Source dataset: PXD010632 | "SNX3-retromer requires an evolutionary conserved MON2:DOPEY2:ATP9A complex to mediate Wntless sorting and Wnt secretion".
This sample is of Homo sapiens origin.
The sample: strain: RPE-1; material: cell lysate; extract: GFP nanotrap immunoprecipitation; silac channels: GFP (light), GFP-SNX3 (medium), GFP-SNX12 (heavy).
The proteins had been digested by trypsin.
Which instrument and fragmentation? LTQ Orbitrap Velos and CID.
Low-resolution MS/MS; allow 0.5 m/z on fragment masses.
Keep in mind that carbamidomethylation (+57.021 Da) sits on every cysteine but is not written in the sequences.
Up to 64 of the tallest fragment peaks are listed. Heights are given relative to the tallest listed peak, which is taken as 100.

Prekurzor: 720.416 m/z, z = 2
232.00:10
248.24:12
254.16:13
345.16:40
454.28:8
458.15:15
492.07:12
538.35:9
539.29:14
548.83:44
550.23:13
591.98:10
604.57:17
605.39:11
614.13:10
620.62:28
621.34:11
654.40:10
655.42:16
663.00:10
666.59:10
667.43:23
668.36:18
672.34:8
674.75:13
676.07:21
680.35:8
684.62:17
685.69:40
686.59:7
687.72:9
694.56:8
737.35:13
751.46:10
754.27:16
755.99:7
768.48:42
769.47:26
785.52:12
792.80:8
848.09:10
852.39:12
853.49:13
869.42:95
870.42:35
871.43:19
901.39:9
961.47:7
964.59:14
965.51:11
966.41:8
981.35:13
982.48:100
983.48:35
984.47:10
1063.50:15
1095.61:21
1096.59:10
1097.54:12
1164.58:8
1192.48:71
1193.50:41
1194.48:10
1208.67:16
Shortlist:
  ACLILTTQR[+6.0201]EPK[+4.0251]: very high, 99%
Modifications: a heavy SILAC label on R9 and a SILAC label on K12 | Intensity explained: 57% | Backbone bonds with an ion: 9 of 11 | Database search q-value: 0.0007 | Source protein: Serine/threonine-protein kinase mTOR (MTOR, P42345) | Taxon: Homo sapiens | Neutral mass: 1438.817 Da
Fragment matches: y2 at 248.24, y4 at 539.29, y5 at 667.43, y6 at 768.48, y7 at 869.42, y8 at 982.48, y9 at 1095.61, y9++ at 548.83, y10 at 1208.67, b2 at 232.00, b3 at 345.16, b4 at 458.15, b6 at 672.34, b8 at 901.39, b9 at 1063.50, b10 at 1192.48, y7-NH3 at 852.39, a10 at 1164.58, y6 isotope at 769.47, y7 isotope at 870.42, y8 isotope at 983.48, y9 isotope at 1096.59, b10 isotope at 1193.50